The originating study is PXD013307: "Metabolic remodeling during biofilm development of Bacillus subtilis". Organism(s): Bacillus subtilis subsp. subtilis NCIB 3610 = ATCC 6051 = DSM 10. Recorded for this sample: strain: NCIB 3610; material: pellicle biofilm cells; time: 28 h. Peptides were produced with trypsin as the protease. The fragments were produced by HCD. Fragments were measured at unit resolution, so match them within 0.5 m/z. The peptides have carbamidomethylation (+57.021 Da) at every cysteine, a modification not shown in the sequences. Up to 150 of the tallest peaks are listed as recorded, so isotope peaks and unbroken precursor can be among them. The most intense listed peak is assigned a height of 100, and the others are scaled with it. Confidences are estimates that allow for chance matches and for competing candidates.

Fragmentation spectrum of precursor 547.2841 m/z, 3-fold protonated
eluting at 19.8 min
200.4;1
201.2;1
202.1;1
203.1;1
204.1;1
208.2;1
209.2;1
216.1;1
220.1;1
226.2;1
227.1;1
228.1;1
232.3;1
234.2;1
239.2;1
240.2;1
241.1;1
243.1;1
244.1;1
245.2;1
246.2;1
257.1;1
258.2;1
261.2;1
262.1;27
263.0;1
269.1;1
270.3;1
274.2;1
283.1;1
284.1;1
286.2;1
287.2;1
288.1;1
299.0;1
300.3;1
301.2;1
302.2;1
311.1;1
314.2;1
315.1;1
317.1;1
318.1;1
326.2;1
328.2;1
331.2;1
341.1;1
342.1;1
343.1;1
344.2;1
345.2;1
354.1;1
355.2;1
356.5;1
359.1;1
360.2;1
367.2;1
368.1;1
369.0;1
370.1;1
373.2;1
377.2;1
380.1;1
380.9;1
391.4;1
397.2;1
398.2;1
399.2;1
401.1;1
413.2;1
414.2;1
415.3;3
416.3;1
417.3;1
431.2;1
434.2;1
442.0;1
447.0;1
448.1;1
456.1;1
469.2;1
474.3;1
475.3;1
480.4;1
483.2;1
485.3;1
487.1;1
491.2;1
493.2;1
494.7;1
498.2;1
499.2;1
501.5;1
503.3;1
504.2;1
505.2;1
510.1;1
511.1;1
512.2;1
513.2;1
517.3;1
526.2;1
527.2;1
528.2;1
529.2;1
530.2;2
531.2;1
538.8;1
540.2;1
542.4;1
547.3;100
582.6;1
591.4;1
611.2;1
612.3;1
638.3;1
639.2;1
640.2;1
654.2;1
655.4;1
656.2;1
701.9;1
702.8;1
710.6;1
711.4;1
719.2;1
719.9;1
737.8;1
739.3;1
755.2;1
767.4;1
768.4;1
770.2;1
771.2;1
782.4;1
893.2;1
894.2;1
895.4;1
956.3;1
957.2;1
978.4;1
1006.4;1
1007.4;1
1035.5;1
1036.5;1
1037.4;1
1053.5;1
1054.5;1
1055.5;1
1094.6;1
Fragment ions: [(415.3, "y_4"), (528.2, "y_5"), (1053.5, "y_11"), (655.4, "y_14^2"), (755.2, "y_16^2"), (203.1, "b_2"), (301.2, "y_3-17"), (710.6, "y_15-18^2"), (360.2, "a_4"), (416.3, "y_4 iso1"), (1054.5, "y_11 iso1")]
Top hit: MAQGAKPGEGGQLPGNK
How sure: 90%
Also possible: none
Modifications: none; Chemical formula: C68H114N22O23S; Bond coverage: 6 of 16; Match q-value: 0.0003